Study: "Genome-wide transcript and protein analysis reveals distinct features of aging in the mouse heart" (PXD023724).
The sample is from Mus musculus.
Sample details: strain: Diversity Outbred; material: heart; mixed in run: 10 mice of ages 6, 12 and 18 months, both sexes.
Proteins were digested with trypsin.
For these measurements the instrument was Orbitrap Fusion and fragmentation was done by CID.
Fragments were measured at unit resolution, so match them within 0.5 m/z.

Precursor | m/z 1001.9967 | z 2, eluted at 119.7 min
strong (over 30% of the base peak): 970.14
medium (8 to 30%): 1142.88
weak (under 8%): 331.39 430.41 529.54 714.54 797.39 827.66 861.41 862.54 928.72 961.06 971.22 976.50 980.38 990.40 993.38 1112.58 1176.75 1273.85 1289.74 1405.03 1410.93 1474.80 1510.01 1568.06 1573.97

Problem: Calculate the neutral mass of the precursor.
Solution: 2001.979 Da [(m/z − 1.00728) × 2].

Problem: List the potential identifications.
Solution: (tmt)-TVVGQITVDMMYGGM(ox)R 0.90 / (tmt)-TVVGQITVDMM(ox)YGGMR 0.05
The doubt is over which residue is modified.

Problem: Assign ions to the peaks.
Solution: 1142.88 (b9), 861.41 (y7), 993.38 (precursor-H2O 2+), 529.54 (b3), 827.66 (b6), 1474.80 (y13), 1176.75 (y10), 714.54 (b5), 430.41 (b2), 1273.85 (b10), 331.39 (b1), 1289.74 (y11), 928.72 (b7), 862.54 (y7 isotope), 976.50 (y8)

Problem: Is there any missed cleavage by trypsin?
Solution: None present.

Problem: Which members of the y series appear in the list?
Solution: y7, y8, y10, y11 and y13.

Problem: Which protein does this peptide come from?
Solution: Citrate synthase, mitochondrial (Cs, Q9CZU6), residues 58 to 73 (other genes whose proteins hold it: 1).

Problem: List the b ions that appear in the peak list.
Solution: b1, b2, b3, b5, b6, b7, b9 and b10.